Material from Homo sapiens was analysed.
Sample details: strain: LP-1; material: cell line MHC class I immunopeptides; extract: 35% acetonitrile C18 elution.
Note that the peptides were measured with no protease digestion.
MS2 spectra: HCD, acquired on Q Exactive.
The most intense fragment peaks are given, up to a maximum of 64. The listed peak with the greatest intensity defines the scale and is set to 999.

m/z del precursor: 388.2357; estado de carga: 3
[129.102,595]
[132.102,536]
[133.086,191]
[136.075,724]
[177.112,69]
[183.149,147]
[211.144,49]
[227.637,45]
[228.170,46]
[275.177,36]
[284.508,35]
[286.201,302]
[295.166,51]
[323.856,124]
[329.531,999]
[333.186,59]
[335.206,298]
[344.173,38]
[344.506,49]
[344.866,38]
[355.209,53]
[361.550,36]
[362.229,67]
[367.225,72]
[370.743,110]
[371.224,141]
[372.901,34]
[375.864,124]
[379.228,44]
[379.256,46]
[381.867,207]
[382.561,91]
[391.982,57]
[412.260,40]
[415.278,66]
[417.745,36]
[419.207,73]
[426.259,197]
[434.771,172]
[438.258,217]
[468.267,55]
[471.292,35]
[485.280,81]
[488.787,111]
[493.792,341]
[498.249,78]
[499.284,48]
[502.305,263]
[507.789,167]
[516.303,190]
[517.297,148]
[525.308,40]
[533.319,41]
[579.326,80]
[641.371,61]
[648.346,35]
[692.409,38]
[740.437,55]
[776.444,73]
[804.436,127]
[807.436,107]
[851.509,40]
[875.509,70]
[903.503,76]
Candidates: {"KVKDLRQYL": "99%"}
Chemical formula: C53H91N15O14; Monoisotopic mass: 1161.6870 Da; Precursor mass error: -1.5 ppm; Bonds covered: 7 of 8; From protein: E3 ubiquitin-protein ligase RNF34 (RNF34, Q969K3); Protein's organism: Homo sapiens; Order not fixed by the main ion series: K1-V2
Identified fragments: y1 = 132.10 | y2 = 295.17 | y4 = 579.33 | y5 = 692.41 | y6 = 807.44 | y7^2+ = 468.27 | b2 = 228.17 | b4 = 471.29 | b6^2+ = 370.74 | b7^2+ = 434.77 | b8^2+ = 516.30 | b2-17 = 211.14 | b4-17^2+ = 227.64 | b6-17^2+ = 362.23 | b7-17 = 851.51 | b7-17^2+ = 426.26 | b8-17^2+ = 507.79 | parent-17^3+ = 382.56 | imm Y = 136.08